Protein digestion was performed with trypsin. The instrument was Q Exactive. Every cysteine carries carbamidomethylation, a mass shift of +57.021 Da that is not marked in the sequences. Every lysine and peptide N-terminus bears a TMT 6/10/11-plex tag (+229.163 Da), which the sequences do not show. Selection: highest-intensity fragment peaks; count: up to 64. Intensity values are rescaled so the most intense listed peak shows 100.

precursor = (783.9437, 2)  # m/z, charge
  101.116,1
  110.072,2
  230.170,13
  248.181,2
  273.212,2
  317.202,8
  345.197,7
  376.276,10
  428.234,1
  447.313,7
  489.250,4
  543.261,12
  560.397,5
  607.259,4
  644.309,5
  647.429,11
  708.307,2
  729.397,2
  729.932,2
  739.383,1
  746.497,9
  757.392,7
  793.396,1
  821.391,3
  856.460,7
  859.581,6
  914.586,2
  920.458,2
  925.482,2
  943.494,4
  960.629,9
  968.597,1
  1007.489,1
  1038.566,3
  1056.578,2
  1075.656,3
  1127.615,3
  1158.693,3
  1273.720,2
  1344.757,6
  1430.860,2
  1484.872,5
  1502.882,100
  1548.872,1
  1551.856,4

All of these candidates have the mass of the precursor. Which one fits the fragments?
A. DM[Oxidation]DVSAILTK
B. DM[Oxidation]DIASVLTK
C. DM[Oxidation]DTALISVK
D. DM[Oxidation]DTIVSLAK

The answer is DM[Oxidation]DTIVSLAK, option D.

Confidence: secure
Annotated peaks:
y1	376.276
y2	447.313
y3	560.397
y4	647.429
y5	746.497
y6	859.581
y7	960.629
y8	1075.656
b1	345.197
b3	607.259
b4	708.307
b5	821.391
b6	920.458
b7	1007.489
y9-CH4SO	1158.693
b2-CH4SO	428.234
b3-CH4SO	543.261
b4-CH4SO	644.309
b5-CH4SO	757.392
b6-CH4SO	856.460
b7-CH4SO	943.494
b8-CH4SO	1056.578
b9-CH4SO	1127.615
a1	317.202
a5	793.396
tag ion	230.170